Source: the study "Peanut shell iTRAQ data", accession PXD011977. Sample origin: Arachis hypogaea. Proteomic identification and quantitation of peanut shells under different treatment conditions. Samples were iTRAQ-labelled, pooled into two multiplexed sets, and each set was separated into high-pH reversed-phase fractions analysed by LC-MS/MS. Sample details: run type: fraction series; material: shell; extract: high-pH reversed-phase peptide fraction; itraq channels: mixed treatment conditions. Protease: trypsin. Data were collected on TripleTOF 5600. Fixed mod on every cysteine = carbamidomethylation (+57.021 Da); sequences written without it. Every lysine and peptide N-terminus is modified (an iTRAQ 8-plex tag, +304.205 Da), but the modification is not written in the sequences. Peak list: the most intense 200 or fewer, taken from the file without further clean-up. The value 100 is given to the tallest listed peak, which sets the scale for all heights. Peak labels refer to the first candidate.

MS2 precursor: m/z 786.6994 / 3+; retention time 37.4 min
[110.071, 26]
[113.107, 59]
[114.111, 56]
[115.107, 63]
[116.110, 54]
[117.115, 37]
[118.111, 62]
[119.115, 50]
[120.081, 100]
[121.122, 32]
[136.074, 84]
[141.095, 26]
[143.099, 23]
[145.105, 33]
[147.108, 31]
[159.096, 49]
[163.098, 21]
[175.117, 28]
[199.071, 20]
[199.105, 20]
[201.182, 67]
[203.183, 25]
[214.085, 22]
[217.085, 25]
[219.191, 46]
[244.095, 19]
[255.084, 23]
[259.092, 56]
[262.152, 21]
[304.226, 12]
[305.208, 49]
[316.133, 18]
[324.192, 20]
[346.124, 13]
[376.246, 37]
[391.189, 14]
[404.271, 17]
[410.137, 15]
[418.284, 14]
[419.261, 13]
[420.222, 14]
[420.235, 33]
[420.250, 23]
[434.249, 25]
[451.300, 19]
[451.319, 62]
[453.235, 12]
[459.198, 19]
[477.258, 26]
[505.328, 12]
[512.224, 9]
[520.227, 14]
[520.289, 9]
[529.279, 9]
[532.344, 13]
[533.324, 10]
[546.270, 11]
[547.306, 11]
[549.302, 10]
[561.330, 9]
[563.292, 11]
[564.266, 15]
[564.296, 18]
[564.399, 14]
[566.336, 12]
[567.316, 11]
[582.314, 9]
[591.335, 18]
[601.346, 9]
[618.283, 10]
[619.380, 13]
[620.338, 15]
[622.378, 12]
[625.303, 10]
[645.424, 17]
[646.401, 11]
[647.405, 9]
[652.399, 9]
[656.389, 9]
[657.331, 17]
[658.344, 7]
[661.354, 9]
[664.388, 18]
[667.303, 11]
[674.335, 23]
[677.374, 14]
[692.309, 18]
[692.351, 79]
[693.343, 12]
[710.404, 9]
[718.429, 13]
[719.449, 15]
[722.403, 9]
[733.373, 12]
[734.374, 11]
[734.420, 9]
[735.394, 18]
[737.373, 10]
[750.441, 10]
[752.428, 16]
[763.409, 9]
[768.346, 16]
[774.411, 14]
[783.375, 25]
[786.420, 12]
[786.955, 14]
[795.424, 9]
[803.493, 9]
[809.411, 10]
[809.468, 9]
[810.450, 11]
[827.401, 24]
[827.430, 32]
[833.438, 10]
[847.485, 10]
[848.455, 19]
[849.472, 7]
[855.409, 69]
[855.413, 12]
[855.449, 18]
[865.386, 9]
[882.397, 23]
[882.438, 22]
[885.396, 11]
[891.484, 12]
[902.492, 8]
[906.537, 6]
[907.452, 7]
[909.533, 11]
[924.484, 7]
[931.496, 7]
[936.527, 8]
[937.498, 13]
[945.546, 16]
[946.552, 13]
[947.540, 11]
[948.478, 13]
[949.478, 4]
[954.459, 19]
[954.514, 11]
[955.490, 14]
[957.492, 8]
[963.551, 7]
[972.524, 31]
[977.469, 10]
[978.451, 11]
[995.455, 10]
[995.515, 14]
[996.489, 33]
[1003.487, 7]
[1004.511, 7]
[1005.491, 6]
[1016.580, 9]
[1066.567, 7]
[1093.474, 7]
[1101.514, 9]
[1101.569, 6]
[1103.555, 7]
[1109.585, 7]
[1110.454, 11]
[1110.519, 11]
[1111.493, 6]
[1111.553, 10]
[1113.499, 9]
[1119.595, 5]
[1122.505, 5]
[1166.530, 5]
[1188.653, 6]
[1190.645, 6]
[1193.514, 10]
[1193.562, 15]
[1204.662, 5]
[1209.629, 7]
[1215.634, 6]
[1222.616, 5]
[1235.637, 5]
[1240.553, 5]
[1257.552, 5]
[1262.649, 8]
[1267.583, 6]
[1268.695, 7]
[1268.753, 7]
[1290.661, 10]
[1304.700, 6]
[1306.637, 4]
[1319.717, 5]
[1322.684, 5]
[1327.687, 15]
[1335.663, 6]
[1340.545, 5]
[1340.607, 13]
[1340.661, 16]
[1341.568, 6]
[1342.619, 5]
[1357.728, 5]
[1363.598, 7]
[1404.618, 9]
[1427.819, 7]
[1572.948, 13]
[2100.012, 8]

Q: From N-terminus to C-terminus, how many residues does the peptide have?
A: The peptide has 17 residues.

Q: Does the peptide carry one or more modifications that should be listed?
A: Reportable modification: yes; oxidation on M8.

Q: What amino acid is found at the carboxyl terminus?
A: R (arginine).

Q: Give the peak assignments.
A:
| m/z | ion |
|---|---|
| 113.107 | reporter ion |
| 114.111 | reporter ion |
| 115.107 | reporter ion |
| 116.110 | reporter ion |
| 117.115 | reporter ion |
| 118.111 | reporter ion |
| 119.115 | reporter ion |
| 121.122 | reporter ion |
| 136.074 | imm(Y) |
| 175.117 | y(1) |
| 262.152 | y(2) |
| 391.189 | y(3) |
| 420.235 | b(1) |
| 477.258 | b(2) |
| 520.227 | y(4) |
| 564.296 | b(3) |
| 667.303 | y(5) |
| 674.335 | b(4)-18 |
| 692.351 | b(4) |
| 768.346 | y(6) |
| 855.413 | b(5) |
| 882.397 | y(7) |
| 977.469 | y(8)-18 |
| 978.451 | y(8)-17 |
| 1093.474 | y(9)-17 |
| 1101.569 | b(7) |
| 1110.519 | y(9) |
| 1257.552 | y(10) |
| 1340.607 | y(11)-64 |
| 1363.598 | b(9) |
| 1404.618 | y(11) |

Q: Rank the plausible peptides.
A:
- DGSQYVFM[+15.9949]DLNTFEESR (high, 99%)

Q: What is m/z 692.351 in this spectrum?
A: m/z 692.351 is assigned as b(4), that is, the first 4 residues (DGSQ), charge 1+.